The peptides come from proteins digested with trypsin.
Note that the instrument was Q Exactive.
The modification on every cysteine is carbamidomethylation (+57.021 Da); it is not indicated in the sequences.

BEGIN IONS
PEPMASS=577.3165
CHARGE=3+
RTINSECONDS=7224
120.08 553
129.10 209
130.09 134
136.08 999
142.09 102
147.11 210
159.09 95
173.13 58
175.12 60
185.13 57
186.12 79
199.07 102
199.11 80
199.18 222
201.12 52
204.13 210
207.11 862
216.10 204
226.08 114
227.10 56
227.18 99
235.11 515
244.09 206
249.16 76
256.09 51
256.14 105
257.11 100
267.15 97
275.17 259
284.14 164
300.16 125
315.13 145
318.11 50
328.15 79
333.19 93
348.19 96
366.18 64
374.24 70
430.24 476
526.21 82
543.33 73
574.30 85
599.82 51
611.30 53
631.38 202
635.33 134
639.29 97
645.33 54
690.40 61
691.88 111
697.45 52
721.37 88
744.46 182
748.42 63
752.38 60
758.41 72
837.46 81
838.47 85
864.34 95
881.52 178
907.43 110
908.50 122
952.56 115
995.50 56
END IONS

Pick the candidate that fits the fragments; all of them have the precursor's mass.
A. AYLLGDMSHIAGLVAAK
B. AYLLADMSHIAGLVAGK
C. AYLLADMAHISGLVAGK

The answer is C, AYLLADMAHISGLVAGK. Matching b and y ions: 7 for A, 11 for B and 14 for C.

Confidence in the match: secure, 99%
Fragment matches:
- y(1)-H2O, 129.10
- y(1)-NH3, 130.09
- imm(Y), 136.08
- y(1), 147.11
- internal IS-CO, 173.13
- internal LA, 185.13
- y(2)-H2O, 186.12
- internal LL-CO, 199.18
- internal IS, 201.12
- y(2), 204.13
- a(2), 207.11
- internal LL, 227.18
- b(2), 235.11
- y(3), 275.17
- internal LAD, 300.16
- internal ADM, 318.11
- b(3), 348.19
- y(4), 374.24
- y(12)²⁺, 599.82
- y(7), 631.38
- y(13)²⁺, 635.33
- y(14)²⁺, 691.88
- y(8), 744.46
- y(15)²⁺, 748.42
- y(9), 881.52
- y(10), 952.56